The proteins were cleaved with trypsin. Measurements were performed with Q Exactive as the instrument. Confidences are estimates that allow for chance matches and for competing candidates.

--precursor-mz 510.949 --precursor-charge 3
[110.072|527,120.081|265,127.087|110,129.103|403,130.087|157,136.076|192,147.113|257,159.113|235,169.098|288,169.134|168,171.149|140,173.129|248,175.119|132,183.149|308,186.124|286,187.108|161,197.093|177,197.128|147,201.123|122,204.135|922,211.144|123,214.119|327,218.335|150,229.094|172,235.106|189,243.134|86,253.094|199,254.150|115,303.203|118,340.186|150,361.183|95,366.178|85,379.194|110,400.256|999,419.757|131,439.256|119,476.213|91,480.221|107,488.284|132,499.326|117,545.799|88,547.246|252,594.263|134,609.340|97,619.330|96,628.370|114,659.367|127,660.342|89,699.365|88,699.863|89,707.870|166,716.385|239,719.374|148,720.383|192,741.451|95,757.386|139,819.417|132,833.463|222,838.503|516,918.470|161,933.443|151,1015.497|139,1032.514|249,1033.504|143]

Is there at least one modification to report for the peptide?
No modification to report.

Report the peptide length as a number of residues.
Residue count: 14.

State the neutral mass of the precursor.
The value is 1529.825 Da, the product of (m/z − 1.00728) and 3.

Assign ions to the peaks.
147.11: y1 +K, 204.14: y2 +G, 303.20: y3 +V, 400.26: y4 +P, 499.33: y5 +V, 628.37: y6 +E, 741.45: y7 +I, 838.50: y8 +P, 419.76: y8++, 488.28: y9++ +H, 545.80: y10++ +D, 659.37: y12++ +NL, 716.39: y13++ +N, 214.12: b2 +VN, 1032.51: b9, 129.10: y1-H2O, 130.09: y1-NH3, 187.11: y2-NH3, 707.87: y13-NH3++, 197.09: b2-NH3, 186.12: a2, 169.13: VP-CO internal, 183.15: PI-CO internal, 197.13: VP internal, 211.14: PI internal, 229.09: NN internal, 243.13: IE internal, 253.09: DH internal, 254.15: PVG internal, 340.19: PIE internal, 366.18: LDH internal, 439.26: PIEV internal, 480.22: NLDH internal, 110.07: immonium H

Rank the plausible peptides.
VNNLDHPIEVPVGK (0.99)